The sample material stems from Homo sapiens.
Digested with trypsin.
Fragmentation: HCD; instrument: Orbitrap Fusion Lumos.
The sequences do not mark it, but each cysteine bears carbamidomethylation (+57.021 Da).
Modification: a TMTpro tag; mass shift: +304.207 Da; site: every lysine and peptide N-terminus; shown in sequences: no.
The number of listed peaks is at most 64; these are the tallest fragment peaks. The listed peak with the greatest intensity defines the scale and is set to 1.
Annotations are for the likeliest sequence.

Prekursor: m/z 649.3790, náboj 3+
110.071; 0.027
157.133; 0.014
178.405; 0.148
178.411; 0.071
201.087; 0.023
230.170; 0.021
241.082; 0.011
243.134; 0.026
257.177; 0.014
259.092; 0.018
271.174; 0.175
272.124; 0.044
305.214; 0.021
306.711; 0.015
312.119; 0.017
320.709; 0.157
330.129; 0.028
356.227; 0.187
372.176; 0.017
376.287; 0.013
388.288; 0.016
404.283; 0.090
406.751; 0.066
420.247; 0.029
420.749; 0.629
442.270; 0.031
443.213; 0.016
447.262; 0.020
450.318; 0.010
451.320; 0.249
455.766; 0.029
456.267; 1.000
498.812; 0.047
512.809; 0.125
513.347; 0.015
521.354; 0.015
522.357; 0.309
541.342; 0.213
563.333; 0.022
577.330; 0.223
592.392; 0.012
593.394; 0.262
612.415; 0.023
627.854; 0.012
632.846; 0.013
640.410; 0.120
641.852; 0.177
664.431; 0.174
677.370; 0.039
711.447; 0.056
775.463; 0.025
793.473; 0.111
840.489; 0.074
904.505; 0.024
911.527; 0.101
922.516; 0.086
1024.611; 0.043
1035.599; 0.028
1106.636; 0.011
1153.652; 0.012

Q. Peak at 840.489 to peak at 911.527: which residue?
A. The interval measures 71.038 and matches alanine (A), residue mass 71.037.

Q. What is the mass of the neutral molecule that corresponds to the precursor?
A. From (m/z − 1.00728) × 3 we get 1945.115 Da.

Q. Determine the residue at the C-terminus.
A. It is lysine (K).

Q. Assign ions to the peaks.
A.
y1 +K	451.320
y2 +A	522.357
y3 +A	593.394
y4 +A	664.431
y5 +E	793.473
y6 +E	922.516
y7 +L	1035.599
y8 +A	1106.636
b1 +V	404.283
b2 +H	541.342
b2^2	271.174
b3 +V	640.410
b3^2	320.709
b4 +A	711.447
b4^2	356.227
b5 +E	840.489
b5^2	420.749
b6 +A	911.527
b6^2	456.267
b7 +L	1024.611
b7^2	512.809
b8 +E	1153.652
b8^2	577.330
b9^2 +E	641.852
b10^2 +A	677.370
y5-H2O	775.463
y6-H2O	904.505
b6-H2O^2	447.262
b9-H2O^2	632.846
a1	376.287
a2	513.347
a3	612.415
AE internal	201.087
EE-H2O internal	241.082
LE internal	243.134
EE internal	259.092
AEA internal	272.124
EEA-H2O internal	312.119
EEA internal	330.129
LEE internal	372.176
EALE internal	443.213
immonium H	110.071
cleaved tag	305.214

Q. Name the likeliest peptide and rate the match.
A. VHVAEALEEAAAK
Chance of being right: 0.99
Not ruled out: none

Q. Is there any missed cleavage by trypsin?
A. There are none.

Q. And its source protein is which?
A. DNA-binding protein REPIN1 (REPIN1, Q9BWE0), residues 198 to 210.

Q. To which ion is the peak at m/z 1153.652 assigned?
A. The ion b8 accounts for m/z 1153.652: the first 8 residues (VHVAEALE), charge 1+.

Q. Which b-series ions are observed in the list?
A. b1, b2, b3, b4, b5, b6, b7, b8, b9 and b10.